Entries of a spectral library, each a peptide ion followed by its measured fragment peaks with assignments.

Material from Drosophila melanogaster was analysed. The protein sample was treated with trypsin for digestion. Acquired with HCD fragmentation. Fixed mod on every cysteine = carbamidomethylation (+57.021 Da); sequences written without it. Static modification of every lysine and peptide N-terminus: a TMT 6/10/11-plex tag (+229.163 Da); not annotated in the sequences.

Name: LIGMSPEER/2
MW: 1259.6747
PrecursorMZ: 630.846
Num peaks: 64
110.07 56
112.09 13 imm(R-NH3)
115.09 11
116.07 13
120.08 32
136.08 37
141.10 8
147.11 9
158.09 18 y1-NH3
159.09 11
167.09 8
169.10 9
173.15 6
175.12 73 y1
176.16 7
183.11 4
185.09 7 int SP
188.16 8
199.11 8 int PE-CO
201.12 6
209.10 5
226.12 7
227.10 22 int PE
230.17 100 intact tag
244.13 5
244.17 4
248.18 5
269.12 8
286.15 4 y2-H2O
287.14 8 y2-NH3
301.21 4
304.16 38 y2
315.26 25 a1
338.18 6
343.25 37 b1
356.15 8 int PEE
376.28 11
409.22 6
428.34 5 a2
456.34 16 b2
495.22 6
513.23 19 y4-NH3
513.36 25 b3
530.26 12 y4
537.29 4
600.26 7 y5-NH3
616.41 9 a4
617.29 6 y5
644.40 24 b4
703.44 8 a5
713.42 11 b5-H2O
731.44 28 b5
748.33 4 y6
790.42 6
805.35 24 y7
918.44 32 y8
929.54 7 a7
957.53 12 b7
1031.52 11
1085.53 6
1088.55 5
1102.56 42
1105.57 18
1106.57 23
Conf.: secure